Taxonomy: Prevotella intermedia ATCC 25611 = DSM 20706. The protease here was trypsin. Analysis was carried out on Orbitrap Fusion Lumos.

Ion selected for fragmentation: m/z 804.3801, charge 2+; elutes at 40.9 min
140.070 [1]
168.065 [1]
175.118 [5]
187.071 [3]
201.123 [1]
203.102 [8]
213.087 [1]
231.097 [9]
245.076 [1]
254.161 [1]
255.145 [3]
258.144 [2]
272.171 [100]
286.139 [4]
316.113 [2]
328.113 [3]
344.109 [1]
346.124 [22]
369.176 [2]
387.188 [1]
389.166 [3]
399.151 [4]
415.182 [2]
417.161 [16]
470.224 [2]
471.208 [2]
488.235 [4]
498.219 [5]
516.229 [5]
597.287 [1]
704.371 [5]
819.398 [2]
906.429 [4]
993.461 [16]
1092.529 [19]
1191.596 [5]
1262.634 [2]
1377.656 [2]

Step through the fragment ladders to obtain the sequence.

The precursor ion (m/z 804.3801, charge 2+) has a neutral mass of 1606.746 Da.

In the y series, reading runs from the C-terminus and begins at water plus a proton (19.018):
y1 175.118: +156.100 = R
y2 272.171: +97.053 = P
y ion 704.371: +432.200 = unidentified residues
y ion 819.398: +115.027 = D
y ion 906.429: +87.031 = S
y ion 993.461: +87.032 = S
y ion 1092.529: +99.068 = V
y ion 1191.596: +99.067 = V
y ion 1262.634: +71.038 = A
y ion 1377.656: +115.022 = D
The whole peptide (MH+) lies 230.10 above the last y ion, matching a mass that would fit E + T, or M + V

b ions, from the N-terminus, starting at a proton (1.007):
b2 231.097: +230.090 = a mass that would fit E + T, or M + V
b3 346.124: +115.027 = D
b4 417.161: +71.037 = A
b5 516.229: +99.068 = V

These singly charged ions give only part of the sequence: (230.090 Da)DAVVSSD(432.200 Da)PR.

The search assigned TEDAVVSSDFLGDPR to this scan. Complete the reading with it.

The gap of 230.090 is TE, calculated 230.090.
The gap of 432.200 is FLGD, calculated 432.201.
Calculated mass 1606.747 Da; observed 1606.746 Da.

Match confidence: confident
Peak annotations: 175.118 -> y1; 272.171 -> y2; 704.371 -> y6; 819.398 -> y7; 906.429 -> y8; 993.461 -> y9; 1092.529 -> y10; 1191.596 -> y11; 1262.634 -> y12; 1377.656 -> y13; 231.097 -> b2; 346.124 -> b3; 417.161 -> b4; 516.229 -> b5; 254.161 -> y2-H2O; 255.145 -> y2-NH3; 213.087 -> b2-H2O; 328.113 -> b3-H2O; 399.151 -> b4-H2O; 498.219 -> b5-H2O; 597.287 -> b6-H2O; 203.102 -> a2; 389.166 -> a4; 488.235 -> a5; 187.071 -> internal DA; 245.076 -> internal ED; 286.139 -> internal DAV; 316.113 -> internal EDA; 415.182 -> internal EDAV